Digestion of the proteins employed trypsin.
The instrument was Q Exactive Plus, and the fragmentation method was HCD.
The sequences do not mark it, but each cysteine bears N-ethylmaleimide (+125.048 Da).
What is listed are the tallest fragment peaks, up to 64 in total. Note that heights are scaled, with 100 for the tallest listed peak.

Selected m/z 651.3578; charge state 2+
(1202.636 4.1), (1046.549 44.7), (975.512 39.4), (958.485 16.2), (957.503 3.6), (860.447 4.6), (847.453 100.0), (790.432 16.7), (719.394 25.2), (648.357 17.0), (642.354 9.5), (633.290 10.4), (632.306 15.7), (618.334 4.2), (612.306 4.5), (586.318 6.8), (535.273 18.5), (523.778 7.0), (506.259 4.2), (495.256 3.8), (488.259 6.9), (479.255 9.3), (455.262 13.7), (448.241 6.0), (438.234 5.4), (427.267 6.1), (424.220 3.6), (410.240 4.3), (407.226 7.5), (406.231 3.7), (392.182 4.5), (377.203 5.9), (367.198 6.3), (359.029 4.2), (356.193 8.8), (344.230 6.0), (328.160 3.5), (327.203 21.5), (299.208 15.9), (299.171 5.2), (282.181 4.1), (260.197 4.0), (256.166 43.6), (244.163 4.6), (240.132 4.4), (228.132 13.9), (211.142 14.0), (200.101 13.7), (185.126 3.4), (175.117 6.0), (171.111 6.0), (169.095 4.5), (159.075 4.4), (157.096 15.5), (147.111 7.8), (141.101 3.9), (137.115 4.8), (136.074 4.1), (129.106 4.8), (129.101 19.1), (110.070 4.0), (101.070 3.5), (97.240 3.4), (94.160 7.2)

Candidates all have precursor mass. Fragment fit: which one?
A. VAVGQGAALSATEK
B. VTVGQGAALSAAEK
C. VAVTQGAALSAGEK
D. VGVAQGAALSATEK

(D)
Matched b and y ions per candidate: 14 for A, 3 for B, 3 for C and 17 for D.

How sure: 99%
Fragment matches: y1 +K at 147.111; y3 +TE at 377.203; y4 +A at 448.241; y5 +S at 535.273; y6 +L at 648.357; y7 +A at 719.394; y8 +A at 790.432; y9 +G at 847.453; y10 +Q at 975.512; y10²⁺ at 488.259; y11 +A at 1046.549; y11²⁺ at 523.778; y13 +GV at 1202.636; b2 +VG at 157.096; b3 +V at 256.166; b4 +A at 327.203; b5 +Q at 455.262; y10-H2O at 957.503; y10-NH3 at 958.485; y10-H2O²⁺ at 479.255; b5-NH3 at 438.234; b6-NH3 at 495.256; a2 at 129.101; a4 at 299.208; a5 at 427.267; precursor-H2O²⁺ at 642.354; int(SA) at 159.075; int(VA) at 171.111; int(AQ) at 200.101; int(GVA) at 228.132; int(VAQ) at 299.171; int(AQGA) at 328.160; int(GVAQ) at 356.193; Q immonium at 101.070